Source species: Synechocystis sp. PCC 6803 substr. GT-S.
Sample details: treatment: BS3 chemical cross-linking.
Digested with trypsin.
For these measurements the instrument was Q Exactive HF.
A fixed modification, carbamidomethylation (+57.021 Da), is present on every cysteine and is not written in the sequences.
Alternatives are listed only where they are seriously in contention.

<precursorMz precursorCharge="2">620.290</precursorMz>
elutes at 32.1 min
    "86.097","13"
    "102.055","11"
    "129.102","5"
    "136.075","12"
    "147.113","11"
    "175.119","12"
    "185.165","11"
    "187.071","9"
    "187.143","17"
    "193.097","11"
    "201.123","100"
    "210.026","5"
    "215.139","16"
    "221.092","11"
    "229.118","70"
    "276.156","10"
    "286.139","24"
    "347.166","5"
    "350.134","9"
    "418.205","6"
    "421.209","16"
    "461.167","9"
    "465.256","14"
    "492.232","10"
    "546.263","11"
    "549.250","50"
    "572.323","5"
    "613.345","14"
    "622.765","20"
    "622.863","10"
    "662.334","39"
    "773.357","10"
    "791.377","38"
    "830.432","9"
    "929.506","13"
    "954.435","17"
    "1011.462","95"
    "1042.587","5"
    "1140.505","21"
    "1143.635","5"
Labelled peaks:
147.113	y1
276.156	y2
492.232	y4
549.250	y5
662.334	y6
791.377	y7
954.435	y8
1011.462	y9
1140.505	y10
229.118	b2
286.139	b3
129.102	y1-18
201.123	a2
187.071	int. EG
193.097	int. GY-28
221.092	int. GY
350.134	int. EGY
86.097	immonium L/I
102.055	immonium E
136.075	immonium Y
Top candidate: VEGYEIGSEEK
Probability correct: 0.99
Modified residues: none
Elemental formula: C53H82N12O22
Monoisotopic mass: 1238.5667 Da
Intensity explained: 73%
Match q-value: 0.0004
Species: Synechocystis sp.
Precursor neutral mass: 1238.565 Da